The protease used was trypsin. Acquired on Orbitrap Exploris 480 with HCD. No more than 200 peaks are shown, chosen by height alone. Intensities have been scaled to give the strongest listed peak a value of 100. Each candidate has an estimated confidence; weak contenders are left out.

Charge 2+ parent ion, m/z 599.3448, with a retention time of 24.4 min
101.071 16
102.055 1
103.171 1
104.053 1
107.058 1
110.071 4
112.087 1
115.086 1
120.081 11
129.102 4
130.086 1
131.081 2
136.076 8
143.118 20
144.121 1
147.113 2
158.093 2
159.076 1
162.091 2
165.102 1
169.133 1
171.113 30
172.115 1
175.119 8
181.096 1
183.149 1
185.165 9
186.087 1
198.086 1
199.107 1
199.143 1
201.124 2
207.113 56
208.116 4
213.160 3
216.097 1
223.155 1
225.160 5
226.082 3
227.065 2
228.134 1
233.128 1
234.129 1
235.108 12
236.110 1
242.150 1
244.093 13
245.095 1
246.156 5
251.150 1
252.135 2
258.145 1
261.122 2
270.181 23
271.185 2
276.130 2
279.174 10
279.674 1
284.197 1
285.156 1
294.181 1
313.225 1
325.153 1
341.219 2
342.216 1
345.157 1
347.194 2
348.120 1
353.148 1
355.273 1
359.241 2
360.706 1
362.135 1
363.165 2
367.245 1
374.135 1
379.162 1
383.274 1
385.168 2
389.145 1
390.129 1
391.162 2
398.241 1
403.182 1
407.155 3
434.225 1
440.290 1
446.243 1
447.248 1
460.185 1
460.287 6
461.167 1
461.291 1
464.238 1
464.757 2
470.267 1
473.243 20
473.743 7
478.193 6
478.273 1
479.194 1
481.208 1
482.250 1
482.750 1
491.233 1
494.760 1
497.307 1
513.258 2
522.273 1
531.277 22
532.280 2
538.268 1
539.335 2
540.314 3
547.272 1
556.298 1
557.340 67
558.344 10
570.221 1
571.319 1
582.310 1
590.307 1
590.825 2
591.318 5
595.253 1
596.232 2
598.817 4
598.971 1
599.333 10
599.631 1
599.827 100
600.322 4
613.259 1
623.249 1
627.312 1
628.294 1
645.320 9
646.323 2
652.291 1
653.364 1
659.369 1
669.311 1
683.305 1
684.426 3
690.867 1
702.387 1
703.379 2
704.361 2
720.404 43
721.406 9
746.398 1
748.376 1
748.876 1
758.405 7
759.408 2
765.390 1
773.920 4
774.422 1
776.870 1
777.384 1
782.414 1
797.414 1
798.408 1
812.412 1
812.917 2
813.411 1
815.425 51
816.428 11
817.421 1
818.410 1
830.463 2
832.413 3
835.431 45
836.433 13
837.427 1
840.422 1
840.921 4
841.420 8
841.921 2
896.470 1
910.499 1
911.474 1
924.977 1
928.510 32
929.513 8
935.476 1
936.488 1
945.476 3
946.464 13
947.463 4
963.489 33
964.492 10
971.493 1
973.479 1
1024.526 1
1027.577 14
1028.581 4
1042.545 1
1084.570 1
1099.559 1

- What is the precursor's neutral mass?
  1196.675 Da, calculated as (m/z − 1.00728) × 2.

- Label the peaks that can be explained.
  102.055 imm. E, 129.102 y1-H2O, 130.086 y1-NH3, 143.118 a2, 144.121 a2 isotope, 147.113 y1, 171.113 b2, 172.115 b2 isotope, 258.145 y2-H2O, 270.181 b3, 271.185 b3 isotope, 284.197 internal-LGL, 285.156 internal-GLN, 347.194 y3, 385.168 internal-PSAE, 398.241 internal-LGLN, 434.225 y4, 440.290 b5, 464.757 y9++, 531.277 y5, 532.280 y5 isotope, 627.312 y6-H2O, 628.294 y6-NH3, 645.320 y6, 646.323 y6 isotope, 758.405 y7, 759.408 y7 isotope, 797.414 y8-H2O, 815.425 y8, 816.428 y8 isotope, 910.499 y9-H2O, 911.474 y9-NH3, 928.510 y9, 929.513 y9 isotope, 1027.577 y10, 1028.581 y10 isotope

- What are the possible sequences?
  AVVLGLNPSAEK
How sure: 0.99
Probable second peptide in the scan: SFQDYPTIAR, 2+, precursor 599.30. Ions: 175.119 y1, 235.108 b2, 246.156 y2, 359.241 y3, 363.165 b3, 460.287 y4, 478.193 b4, 557.340 y5, 720.404 y6, 835.431 y7, 963.489 y8